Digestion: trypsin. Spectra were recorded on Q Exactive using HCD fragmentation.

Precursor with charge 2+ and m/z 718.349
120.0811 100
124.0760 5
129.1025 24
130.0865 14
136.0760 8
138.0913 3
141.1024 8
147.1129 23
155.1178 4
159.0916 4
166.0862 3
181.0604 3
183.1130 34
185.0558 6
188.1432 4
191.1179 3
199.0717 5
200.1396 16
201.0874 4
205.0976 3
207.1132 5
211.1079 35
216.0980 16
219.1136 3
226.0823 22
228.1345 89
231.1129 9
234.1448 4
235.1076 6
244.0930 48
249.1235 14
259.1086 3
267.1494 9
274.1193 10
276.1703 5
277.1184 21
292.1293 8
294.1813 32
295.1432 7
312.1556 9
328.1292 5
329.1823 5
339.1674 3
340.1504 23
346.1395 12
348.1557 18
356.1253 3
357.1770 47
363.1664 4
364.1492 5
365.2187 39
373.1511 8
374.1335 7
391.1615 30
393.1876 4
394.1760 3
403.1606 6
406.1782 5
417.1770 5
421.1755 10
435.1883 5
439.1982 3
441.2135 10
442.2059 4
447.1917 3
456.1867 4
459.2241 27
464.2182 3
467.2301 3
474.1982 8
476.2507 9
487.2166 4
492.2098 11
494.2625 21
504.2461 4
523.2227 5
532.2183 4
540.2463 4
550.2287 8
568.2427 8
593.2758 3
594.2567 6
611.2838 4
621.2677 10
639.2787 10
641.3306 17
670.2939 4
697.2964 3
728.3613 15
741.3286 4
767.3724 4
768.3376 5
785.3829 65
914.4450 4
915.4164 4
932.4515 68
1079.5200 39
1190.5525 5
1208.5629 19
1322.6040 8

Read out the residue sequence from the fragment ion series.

With m/z 718.349 and charge 2+, the precursor has a neutral mass of 1434.683 Da.

y ions read from the C-terminal end; the starting point is water plus a proton (19.018):
y1 147.1129: +128.0951 = K
y2 294.1813: +147.0684 = F
y3 365.2187: +71.0374 = A
y4 494.2625: +129.0438 = E
y5 641.3306: +147.0681 = F
y6 728.3613: +87.0307 = S
y7 785.3829: +57.0216 = G
y8 932.4515: +147.0686 = F
y9 1079.5200: +147.0685 = F
y10 1208.5629: +129.0429 = E
y11 1322.6040: +114.0411 = N
Remaining mass between the last y ion and MH+: 113.09 = L/I

b ions in order from the N-terminus, measured from a proton (1.007):
b2 228.1345: +227.1272 = tentatively A + R, or L/I + N, or Q + V, order unknown
b3 357.1770: +129.0425 = E
b4 504.2461: +147.0691 = F

The match is INEFFGSFEAFK (calculated mass 1434.682 Da). The ladders do not distinguish L from I.

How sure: 0.99
What each peak is: 120.0811 [imm. F]; 129.1025 [y1-H2O]; 130.0865 [y1-NH3]; 147.1129 [y1]; 191.1179 [int AF-CO]; 200.1396 [a2]; 201.0874 [int EA]; 205.0976 [int FG]; 207.1132 [int SF-CO]; 211.1079 [b2-NH3]; 216.0980 [int NE-CO]; 219.1136 [int AF]; 226.0823 [int NE-H2O]; 228.1345 [b2]; 235.1076 [int SF]; 244.0930 [int NE]; 249.1235 [int EF-CO]; 259.1086 [int EF-H2O]; 267.1494 [int FF-CO]; 274.1193 [int FGS-H2O]; 276.1703 [y2-H2O]; 277.1184 [int EF]; 292.1293 [int FGS]; 294.1813 [y2]; 295.1432 [int FF]; 329.1823 [a3]; 339.1674 [b3-H2O]; 340.1504 [b3-NH3]; 346.1395 [int SFE-H2O]; 348.1557 [int FEA]; 357.1770 [b3]; 364.1492 [int SFE]; 365.2187 [y3]; 373.1511 [int NEF-H2O]; 391.1615 [int NEF]; 435.1883 [int SFEA]; 439.1982 [int FFGS]; 476.2507 [y4-H2O]; 487.2166 [b4-NH3]; 494.2625 [y4]; 504.2461 [b4]; 641.3306 [y5]; 728.3613 [y6]; 767.3724 [y7-H2O]; 785.3829 [y7]; 914.4450 [y8-H2O]; 915.4164 [y8-NH3]; 932.4515 [y8]; 1079.5200 [y9]; 1190.5525 [y10-H2O]; 1208.5629 [y10]; 1322.6040 [y11]